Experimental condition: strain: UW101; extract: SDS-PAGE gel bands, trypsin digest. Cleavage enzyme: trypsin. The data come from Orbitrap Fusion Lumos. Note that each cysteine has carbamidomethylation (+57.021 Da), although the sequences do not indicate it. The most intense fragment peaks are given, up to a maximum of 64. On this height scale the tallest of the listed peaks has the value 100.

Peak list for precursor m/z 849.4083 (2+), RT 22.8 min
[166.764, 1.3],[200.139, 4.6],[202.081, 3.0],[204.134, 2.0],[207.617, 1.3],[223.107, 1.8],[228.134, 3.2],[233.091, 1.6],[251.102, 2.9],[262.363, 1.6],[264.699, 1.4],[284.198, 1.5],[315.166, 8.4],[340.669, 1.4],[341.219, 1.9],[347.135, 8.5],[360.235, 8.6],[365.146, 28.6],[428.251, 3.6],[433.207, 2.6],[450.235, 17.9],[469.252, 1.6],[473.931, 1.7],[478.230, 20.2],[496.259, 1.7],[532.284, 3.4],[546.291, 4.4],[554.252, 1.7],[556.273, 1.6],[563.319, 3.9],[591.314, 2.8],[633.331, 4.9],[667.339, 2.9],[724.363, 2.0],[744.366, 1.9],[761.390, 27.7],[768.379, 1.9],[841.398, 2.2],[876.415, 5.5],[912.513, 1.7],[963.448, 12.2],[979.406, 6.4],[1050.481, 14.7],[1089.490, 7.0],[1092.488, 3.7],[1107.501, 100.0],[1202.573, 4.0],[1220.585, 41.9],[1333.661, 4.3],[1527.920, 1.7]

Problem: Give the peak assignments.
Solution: 204.134 is y2, 360.235 is y3, 532.284 is y5, 633.331 is y6, 761.390 is y8, 876.415 is y9, 963.448 is y10, 1050.481 is y11, 1107.501 is y12, 554.252 is y12++, 1220.585 is y13, 1333.661 is y14, 667.339 is y14++, 724.363 is y15++, 251.102 is b2, 365.146 is b3, 478.230 is b4, 591.314 is b5, 744.366 is y8-NH3, 1089.490 is y12-H2O, 1202.573 is y13-H2O, 233.091 is b2-H2O, 347.135 is b3-H2O, 223.107 is a2, 450.235 is a4, 563.319 is a5, 200.139 is internal-NL-CO, 202.081 is internal-SN, 228.134 is internal-NL, 284.198 is internal-LIG, 315.166 is internal-SNL, 341.219 is internal-NLI, 428.251 is internal-SNLI

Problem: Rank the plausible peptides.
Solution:
1) YSNLIGSSDGATGDRGK (prob. 99%)

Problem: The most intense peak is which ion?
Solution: m/z: 1107.501 | Ion: y12 | Description: the last 12 residues (GSSDGATGDRGK), charge 1+